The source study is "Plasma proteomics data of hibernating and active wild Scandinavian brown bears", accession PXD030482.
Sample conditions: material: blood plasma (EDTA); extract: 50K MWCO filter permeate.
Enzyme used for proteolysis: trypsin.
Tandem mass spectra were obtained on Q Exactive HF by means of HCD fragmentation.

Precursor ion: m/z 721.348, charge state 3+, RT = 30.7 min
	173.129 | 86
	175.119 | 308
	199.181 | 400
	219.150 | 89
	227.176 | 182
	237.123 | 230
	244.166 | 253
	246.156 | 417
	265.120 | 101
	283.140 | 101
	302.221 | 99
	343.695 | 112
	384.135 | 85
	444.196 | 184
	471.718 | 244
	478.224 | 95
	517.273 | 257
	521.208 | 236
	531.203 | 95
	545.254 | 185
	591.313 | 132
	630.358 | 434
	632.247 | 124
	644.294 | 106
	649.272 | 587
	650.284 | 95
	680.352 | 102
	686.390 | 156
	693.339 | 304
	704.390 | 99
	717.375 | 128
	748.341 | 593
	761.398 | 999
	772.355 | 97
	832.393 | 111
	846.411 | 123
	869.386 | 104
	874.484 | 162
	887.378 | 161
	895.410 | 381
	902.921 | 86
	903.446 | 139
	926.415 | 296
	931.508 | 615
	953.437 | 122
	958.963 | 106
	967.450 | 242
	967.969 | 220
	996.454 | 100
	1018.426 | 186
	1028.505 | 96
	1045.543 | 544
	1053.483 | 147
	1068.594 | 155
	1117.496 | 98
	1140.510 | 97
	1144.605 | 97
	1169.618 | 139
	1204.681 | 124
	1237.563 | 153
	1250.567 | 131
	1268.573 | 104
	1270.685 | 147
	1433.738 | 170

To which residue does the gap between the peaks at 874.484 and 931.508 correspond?
The step is 57.024; glycine (G) has residue mass 57.021 and matches it.

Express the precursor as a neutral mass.
Applying (m/z − 1.00728) × 3 yields 2161.022 Da.

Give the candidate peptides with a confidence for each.
1. DDKREQDMVNGIMLNVER 99%

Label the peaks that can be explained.
175.119 y1
444.196 b7^2+
517.273 y4
630.358 y5
644.294 b5
761.398 y6
772.355 b6
874.484 y7
887.378 b7
931.508 y8
1018.426 b8
1045.543 y9
1117.496 b9
1144.605 y10

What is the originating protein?
Apolipoprotein B (APOB, A0A452SJS0, Ursus americanus), residues 731 to 748 (not unique: other genes encoding it, 1).

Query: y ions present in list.
y1, y4, y5, y6, y7, y8, y9 and y10.